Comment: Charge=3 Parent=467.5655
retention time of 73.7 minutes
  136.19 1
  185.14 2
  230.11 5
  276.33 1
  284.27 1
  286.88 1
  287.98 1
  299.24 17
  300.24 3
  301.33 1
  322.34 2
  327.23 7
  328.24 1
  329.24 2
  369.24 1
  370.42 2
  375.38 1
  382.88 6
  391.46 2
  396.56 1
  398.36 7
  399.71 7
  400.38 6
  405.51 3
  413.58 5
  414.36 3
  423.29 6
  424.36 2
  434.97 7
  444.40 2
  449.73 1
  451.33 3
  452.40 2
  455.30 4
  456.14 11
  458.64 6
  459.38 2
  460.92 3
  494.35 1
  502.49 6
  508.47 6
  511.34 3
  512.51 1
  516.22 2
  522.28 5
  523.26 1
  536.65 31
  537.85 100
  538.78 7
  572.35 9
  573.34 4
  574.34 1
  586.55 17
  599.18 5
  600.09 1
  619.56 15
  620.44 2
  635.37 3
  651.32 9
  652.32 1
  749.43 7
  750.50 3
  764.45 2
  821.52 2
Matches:
  YYAGWADKIEGK | 95%
PTMs: none | Monoisotopic mass: 1399.6772 Da | Share of listed intensity explained: 41% | Backbone bonds with an ion: 4 of 11 | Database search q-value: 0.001
Interpreted peaks: a2 at 299.24 | b2 at 327.23 | b3 at 398.36 | b4 at 455.30 | y9^2 at 502.49 | y10^2 at 537.85 | y11^2 at 619.56

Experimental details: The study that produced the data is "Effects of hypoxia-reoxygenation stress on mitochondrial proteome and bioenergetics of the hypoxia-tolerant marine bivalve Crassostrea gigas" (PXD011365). The analysed material came from Magallana gigas. Recorded for this sample: material: gill mitochondria; extract: phosphoprotein-enriched mitochondrial proteins. Proteolytic enzyme: trypsin. Fragmentation type: CID. The fragment scans are low resolution (about ±0.5 m/z).